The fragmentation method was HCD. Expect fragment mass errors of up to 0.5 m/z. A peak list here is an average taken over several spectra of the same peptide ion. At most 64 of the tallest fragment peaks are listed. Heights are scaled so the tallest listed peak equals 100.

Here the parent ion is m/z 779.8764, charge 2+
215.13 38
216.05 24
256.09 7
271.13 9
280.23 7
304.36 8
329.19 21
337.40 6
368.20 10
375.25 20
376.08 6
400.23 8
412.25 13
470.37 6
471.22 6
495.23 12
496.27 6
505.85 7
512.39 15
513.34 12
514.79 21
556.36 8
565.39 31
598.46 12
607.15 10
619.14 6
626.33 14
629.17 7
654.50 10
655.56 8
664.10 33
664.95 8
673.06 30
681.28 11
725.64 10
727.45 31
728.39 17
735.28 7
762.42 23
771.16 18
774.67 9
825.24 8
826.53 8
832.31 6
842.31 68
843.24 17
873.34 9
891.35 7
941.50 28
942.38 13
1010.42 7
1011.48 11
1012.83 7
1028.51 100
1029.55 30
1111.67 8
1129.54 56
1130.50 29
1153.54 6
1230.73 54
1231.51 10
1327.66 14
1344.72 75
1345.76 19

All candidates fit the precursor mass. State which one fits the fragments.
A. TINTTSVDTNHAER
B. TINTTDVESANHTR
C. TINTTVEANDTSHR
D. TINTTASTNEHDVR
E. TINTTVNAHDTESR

Candidate A. Match counts for b and y ions: 18 for A, 10 for B, 10 for C, 10 for D and 10 for E.

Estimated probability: 99%
Peak labels:
1028.51 y9
1344.72 y12
842.31 y7
1129.54 y10
1230.73 y11
215.13 b2
565.39 y10++
727.45 y6
673.06 y12++
1130.50 y10 isotope
941.50 y8
329.19 b3
514.79 y9++
375.25 y3
1345.76 y12 isotope
771.16 p-H2O++
843.24 y7 isotope
728.39 y6 isotope
512.39 y4
1327.66 y12-NH3
626.33 y5
942.38 y8 isotope
412.25 b4-H2O
495.23 y4-NH3
1011.48 y9-NH3
1010.42 y9-H2O
505.85 y9-H2O++
376.08 y3 isotope
471.22 y8++
832.31 b8